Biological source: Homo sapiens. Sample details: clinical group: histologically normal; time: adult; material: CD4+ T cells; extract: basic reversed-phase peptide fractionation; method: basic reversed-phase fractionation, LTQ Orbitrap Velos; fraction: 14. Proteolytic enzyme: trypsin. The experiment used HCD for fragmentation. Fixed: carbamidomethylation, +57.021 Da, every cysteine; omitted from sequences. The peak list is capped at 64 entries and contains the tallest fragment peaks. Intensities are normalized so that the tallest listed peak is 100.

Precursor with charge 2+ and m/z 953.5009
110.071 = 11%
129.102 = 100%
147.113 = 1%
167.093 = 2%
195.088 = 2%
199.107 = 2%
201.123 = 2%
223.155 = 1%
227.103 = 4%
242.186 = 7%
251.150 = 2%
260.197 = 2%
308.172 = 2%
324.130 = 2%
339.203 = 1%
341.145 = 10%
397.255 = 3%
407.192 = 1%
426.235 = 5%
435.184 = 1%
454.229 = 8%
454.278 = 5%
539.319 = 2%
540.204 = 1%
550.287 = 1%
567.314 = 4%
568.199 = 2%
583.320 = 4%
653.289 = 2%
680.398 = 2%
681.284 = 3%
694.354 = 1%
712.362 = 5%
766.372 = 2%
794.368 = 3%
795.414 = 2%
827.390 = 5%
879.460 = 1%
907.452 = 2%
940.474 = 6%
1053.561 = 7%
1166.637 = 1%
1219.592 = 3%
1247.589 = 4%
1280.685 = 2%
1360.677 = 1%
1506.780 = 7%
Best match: (+43.01)-DLKPENILLDEEGHIK, very strong
PTMs: carbamylation on the N-terminus | Molecular formula: C83H136N22O29 | Precursor mass error: +1.5 ppm | Intensity explained: 79% | Cleavages seen: 12 of 15 | Precursor neutral mass: 1904.987 Da | Residues the ladder does not order: D1-K3, P4-E5
Annotated peaks:
110.07  immonium H
129.10  y1-H2O
147.11  y1
242.19  y2-H2O
260.20  y2
308.17  internal-GHI
324.13  internal-EGH
341.15  internal-PEN
397.26  y3
454.23  internal-PENI
454.28  y4
567.31  internal-PENIL
583.32  y5
680.40  internal-PENILL
694.35  y6-H2O
712.36  y6
827.39  y7
940.47  y8
1053.56  y9
1166.64  y10
1280.69  y11
1506.78  y13